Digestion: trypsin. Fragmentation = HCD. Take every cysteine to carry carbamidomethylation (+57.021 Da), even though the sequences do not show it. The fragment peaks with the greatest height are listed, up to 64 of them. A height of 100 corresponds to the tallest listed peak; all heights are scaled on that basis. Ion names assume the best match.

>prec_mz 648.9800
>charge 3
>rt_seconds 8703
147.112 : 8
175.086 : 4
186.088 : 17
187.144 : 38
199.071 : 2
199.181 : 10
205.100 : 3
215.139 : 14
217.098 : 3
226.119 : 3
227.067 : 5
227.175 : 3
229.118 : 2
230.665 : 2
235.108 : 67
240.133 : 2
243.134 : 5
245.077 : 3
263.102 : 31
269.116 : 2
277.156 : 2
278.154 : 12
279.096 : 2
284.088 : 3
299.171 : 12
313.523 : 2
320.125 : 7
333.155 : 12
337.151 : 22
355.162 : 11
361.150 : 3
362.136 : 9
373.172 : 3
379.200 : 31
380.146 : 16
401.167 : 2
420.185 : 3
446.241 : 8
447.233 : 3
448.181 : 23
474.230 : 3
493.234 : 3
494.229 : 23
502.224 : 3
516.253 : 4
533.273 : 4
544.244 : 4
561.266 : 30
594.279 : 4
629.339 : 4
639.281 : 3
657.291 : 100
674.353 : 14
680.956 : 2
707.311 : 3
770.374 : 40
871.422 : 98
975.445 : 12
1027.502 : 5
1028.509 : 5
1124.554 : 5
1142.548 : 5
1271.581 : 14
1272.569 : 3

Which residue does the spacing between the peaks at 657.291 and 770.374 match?
With a residue mass of 113.084, leucine or isoleucine (L/I) matches the gap of 113.083.

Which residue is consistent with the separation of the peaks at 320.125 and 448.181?
The spacing comes out at 128.056. That corresponds to glutamine (Q), residue mass 128.059.

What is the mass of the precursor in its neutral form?
Taking the proton mass 1.00728 off the m/z and then multiplying by 3 gives 1943.918 Da.

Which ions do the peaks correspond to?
{"y1": 147.112, "y2": 278.154, "y3": 379.200, "y4": 494.229, "y5": 657.291, "y6": 770.374, "y7": 871.422, "y9": 1027.502, "y10": 1142.548, "y11": 1271.581, "b2": 263.102, "b3": 320.125, "b4": 448.181, "b5": 561.266, "b6": 674.353, "b9": 975.445, "y5-H2O": 639.281, "b5-NH3": 544.244, "a2": 235.108, "a4": 420.185, "a5": 533.273, "internal-GQ": 186.088, "internal-TL-CO": 187.144, "internal-LI-CO": 199.181, "internal-TL": 215.139, "internal-ED-H2O": 227.067, "internal-LI": 227.175, "internal-IE": 243.134, "internal-ED": 245.077, "internal-LY": 277.156, "internal-YD": 279.096, "internal-GQL": 299.171, "internal-FGQ": 333.155, "internal-YDT-H2O": 362.136, "internal-DGVT": 373.172, "internal-YDT": 380.146, "internal-EDGV": 401.167, "internal-FGQL": 446.241, "y9 M+1": 1028.509}

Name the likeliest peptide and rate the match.
DFGQLIEDGVTLYDTMK - 0.99

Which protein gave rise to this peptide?
DNA polymerase I (polA, A0A1Z3NB32, Bdellovibrio bacteriovorus), residues 135 to 151.

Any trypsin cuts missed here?
None present.

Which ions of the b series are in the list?
b2, b3, b4, b5, b6 and b9.

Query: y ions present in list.
y1, y2, y3, y4, y5, y6, y7, y9, y10 and y11.